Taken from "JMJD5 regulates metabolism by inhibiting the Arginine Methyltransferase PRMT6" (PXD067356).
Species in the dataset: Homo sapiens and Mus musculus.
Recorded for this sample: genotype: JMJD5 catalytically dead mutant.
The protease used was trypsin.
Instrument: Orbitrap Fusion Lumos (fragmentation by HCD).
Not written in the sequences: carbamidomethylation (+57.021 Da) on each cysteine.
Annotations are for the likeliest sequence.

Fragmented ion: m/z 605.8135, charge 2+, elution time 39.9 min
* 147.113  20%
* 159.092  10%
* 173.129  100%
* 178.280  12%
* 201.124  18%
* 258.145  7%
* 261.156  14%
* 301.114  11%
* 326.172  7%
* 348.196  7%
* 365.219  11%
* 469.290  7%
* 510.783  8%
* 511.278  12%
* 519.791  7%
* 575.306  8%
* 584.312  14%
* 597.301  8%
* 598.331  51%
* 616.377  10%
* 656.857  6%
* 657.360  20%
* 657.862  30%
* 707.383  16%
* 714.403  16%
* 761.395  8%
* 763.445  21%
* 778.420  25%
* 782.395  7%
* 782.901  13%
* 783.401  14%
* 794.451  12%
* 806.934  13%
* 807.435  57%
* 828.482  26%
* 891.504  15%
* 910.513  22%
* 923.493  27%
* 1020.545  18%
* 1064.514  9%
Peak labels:
147.113  y1
616.377  y5
763.445  y6
910.513  y7
519.791  y8^2
301.114  b2
1064.514  b8
258.145  y2-18
510.783  y8-18^2
511.278  y8-17^2
597.301  prec-17^2
Best candidate: [Carbamyl]-EQFFARLEK
Est. probability: 85%
Other possibilities: none found
Elemental formula: C55H83N15O16; Monoisotopic mass: 1209.6142 Da; Precursor mass error: -1.5 ppm; Matched intensity: 19%; Bonds covered: 5 of 8; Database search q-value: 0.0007; Precursor neutral mass: 1209.612 Da